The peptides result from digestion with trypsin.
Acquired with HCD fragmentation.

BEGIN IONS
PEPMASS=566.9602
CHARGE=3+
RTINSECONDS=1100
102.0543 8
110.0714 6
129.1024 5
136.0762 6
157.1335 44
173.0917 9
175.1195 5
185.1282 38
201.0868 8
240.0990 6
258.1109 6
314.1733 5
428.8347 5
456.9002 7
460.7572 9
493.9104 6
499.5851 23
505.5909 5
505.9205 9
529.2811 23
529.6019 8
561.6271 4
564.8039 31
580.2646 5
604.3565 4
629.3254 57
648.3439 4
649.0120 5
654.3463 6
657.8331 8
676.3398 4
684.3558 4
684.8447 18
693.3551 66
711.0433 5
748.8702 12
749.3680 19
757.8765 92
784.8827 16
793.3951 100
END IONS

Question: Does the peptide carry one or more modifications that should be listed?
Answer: Nope.

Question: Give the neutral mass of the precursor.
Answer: The neutral mass is 1697.859 Da, from (m/z − 1.00728) × 3.

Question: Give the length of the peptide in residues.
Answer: Residue count: 14.

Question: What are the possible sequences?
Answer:
1. LAEQEAHYAVRQQR (prob. 0.99)

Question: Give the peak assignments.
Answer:
793.3951 y13^2+
757.8765 y12^2+
693.3551 y11^2+
629.3254 y10^2+
157.1335 a2
185.1282 b2
564.8039 y9^2+
529.2811 y8^2+
749.3680 y12-NH3^2+
684.8447 y11-NH3^2+
784.8827 y13-NH3^2+
748.8702 y12-H2O^2+
173.0917 internal AE-CO
460.7572 y7^2+
102.0543 imm(E)
201.0868 internal AE
136.0762 imm(Y)
240.0990 internal EQ-H2O
258.1109 internal EQ
110.0714 imm(H)
314.1733 b3
175.1195 y1
684.3558 y11-H2O^2+

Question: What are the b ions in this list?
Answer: b2 and b3.

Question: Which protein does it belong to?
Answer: GTPase IMAP family member 4 (GIMAP4, Q9NUV9), residues 283 to 296.